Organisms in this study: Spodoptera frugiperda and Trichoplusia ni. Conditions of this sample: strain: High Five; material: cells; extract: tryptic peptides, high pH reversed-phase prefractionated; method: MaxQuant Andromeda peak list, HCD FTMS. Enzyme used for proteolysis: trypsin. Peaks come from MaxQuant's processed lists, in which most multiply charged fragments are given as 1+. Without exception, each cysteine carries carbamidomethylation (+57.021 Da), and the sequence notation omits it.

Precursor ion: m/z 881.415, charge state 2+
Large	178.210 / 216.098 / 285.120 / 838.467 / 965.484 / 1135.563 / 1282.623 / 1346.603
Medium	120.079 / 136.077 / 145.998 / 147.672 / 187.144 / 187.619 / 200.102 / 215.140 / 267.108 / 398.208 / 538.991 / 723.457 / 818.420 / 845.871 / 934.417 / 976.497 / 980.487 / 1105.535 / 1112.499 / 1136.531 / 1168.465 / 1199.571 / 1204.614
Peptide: NTSIFSM[Oxidation]FSNNNLTR, probability 90%
PTMs: oxidation on M7; Theoretical neutral mass: 1760.8152 Da; Explained intensity: 48%; Backbone bonds with an ion: 5 of 14; Precursor neutral mass: 1760.815 Da; Order not shown by the fragments: N1-T2, S3-I4, F5-S6, S9-R15
Annotation:
1282.623  y11-CH4SO
216.098  b2
1346.603  y11
965.484  y8
285.120  b3-H2O
398.208  b4-H2O
818.420  y7
1112.499  y9
120.079  immonium F